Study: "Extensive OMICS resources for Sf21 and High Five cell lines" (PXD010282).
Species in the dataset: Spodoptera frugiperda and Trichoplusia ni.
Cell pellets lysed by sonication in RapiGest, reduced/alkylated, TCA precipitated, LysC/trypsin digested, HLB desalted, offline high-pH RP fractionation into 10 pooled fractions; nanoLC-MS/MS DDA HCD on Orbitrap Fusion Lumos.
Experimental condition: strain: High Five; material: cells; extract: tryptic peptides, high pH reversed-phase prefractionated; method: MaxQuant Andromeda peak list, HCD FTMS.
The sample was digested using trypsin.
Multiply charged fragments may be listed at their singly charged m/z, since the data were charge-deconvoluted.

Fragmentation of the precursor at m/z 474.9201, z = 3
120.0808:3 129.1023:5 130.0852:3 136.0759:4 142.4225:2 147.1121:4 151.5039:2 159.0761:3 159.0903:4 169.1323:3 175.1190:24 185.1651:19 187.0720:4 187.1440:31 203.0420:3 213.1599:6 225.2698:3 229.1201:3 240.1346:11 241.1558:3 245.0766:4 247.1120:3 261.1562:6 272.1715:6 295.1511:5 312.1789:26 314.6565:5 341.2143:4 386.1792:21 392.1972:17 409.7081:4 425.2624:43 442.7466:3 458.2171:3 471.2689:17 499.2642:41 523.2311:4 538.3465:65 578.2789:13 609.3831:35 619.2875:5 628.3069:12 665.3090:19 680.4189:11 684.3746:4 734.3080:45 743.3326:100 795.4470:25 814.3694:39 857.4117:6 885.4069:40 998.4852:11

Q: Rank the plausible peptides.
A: RDNLEDAALLHR (near certain, 99%)

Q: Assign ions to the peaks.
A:
  159.08 int. DA-CO
  175.12 y1
  187.07 int. DA
  245.08 int. ED
  295.15 y2-NH3
  312.18 y2
  314.66 b5 2+
  386.18 b3
  425.26 y3
  471.27 a4
  499.26 b4
  538.35 y4
  609.38 y5
  628.31 b5
  680.42 y6
  743.33 b6
  795.45 y7
  814.37 b7
  857.41 a8
  885.41 b8
  998.49 b9

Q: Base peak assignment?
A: Assignment for m/z 743.3326: b6, i.e. the first 6 residues (RDNLED), charge 1+.

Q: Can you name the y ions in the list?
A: y1, y2, y3, y4, y5, y6 and y7.